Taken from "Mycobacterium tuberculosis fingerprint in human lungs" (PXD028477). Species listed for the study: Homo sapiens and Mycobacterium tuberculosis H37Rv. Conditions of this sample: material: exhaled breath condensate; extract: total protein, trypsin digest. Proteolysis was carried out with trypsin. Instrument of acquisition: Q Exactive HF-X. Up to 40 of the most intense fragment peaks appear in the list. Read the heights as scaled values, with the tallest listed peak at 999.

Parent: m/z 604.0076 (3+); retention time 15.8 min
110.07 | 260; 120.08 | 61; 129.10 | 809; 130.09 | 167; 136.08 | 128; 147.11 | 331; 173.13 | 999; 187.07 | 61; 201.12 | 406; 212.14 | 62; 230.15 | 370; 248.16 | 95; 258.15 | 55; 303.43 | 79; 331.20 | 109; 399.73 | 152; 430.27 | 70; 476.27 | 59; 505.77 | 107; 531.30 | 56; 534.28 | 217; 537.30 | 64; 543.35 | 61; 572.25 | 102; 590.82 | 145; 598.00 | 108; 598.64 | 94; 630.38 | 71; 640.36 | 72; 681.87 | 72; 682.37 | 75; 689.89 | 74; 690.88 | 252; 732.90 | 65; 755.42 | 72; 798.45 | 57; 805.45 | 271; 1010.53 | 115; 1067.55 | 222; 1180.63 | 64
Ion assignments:
- 147.11: y1 +K
- 248.16: y2 +T
- 476.27: y4 +EV
- 798.45: y7 +GHK
- 399.73: y7++
- 1010.53: y9 +PD
- 505.77: y9++
- 1067.55: y10 +G
- 534.28: y10++
- 1180.63: y11 +I
- 590.82: y11++
- 640.36: y12++ +V
- 690.88: y13++ +T
- 805.45: y15++ +TK
- 537.30: y15+++
- 201.12: b2 +TV
- 430.27: b4 +TK
- 630.38: b6 +TV
- 129.10: y1-H2O
- 130.09: y1-NH3
- 230.15: y2-H2O
- 681.87: y13-H2O++
- 173.13: a2
- 598.00: parent-H2O+++
- 258.15: int(KE)
- 331.20: int(TKT)
- 110.07: immonium H
- 682.37: y13-H2O++ isotope
Possible sequences:
1. TVTKTVIGPDGHKEVTK, secure
Modified residues: none; Molecular formula: C79H136N22O26; Error: +0.7 ppm; Intensity explained: 86%; Precursor neutral mass: 1809.001 Da